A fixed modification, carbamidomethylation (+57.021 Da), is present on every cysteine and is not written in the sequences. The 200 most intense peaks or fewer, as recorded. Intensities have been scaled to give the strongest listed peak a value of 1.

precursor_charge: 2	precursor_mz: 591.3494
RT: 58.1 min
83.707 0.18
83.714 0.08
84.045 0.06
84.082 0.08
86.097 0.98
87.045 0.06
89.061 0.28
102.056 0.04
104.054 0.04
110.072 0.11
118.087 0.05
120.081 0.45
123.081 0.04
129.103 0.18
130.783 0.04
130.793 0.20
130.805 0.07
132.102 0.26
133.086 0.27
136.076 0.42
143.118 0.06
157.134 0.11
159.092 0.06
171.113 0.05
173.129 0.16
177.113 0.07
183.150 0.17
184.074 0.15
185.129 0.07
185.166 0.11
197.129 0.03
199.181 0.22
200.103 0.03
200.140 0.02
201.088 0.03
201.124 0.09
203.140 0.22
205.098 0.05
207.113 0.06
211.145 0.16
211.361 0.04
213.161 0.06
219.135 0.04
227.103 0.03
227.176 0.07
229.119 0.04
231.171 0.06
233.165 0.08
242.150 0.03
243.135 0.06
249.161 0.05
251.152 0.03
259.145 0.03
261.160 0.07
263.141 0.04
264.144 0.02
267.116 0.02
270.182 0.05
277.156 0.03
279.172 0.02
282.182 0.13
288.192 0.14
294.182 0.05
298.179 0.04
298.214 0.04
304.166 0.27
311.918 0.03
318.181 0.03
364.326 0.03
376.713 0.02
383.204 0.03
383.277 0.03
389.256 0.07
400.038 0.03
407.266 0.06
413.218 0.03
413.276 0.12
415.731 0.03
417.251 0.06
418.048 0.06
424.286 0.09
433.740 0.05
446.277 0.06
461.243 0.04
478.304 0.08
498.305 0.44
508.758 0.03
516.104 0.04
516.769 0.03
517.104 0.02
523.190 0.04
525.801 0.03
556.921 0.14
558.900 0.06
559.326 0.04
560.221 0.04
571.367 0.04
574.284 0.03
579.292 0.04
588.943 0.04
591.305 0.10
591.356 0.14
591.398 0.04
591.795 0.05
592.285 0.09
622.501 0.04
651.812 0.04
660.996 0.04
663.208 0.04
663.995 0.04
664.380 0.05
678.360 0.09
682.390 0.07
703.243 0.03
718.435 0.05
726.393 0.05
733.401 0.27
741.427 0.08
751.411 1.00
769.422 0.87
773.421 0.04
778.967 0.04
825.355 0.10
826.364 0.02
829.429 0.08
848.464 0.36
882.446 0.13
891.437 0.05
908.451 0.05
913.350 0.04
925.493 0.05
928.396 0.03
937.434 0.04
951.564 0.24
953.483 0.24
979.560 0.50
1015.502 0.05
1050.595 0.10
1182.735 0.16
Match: RLLDPSSPLAL
Confidence: confident
Mods: none | Molecular formula: C53H92N14O16 | Monoisotopic mass: 1180.6816 Da | Precursor error: +2.3 ppm | Cleavages seen: 8 of 10 | Species: Homo sapiens | Precursor neutral mass: 1180.684 Da | Order taken from the database: R1-L3
Marked peaks:
86.10,immonium L/I
132.10,y1
185.13,y2-H2O
203.14,y2
282.18,internal PLA
298.18,b5²⁺
298.21,y3-H2O
383.28,b3
413.28,y4
433.74,b8²⁺
498.31,b4
525.80,b10²⁺
664.38,b6-H2O
682.39,b6
741.43,a7
751.41,b7-H2O
769.42,b7
848.46,b8-H2O
951.56,a9
979.56,b9
1050.60,b10

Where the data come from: Biological source: Homo sapiens. The sample: strain: hiPSC22; material: cells; treatment: interferon gamma; dose: 40 ng/mL; time: 72 hours; extract: MHC class I immunoprecipitation (W6/32). Enzyme field: none; sample not digested. Data were collected on Q Exactive HF.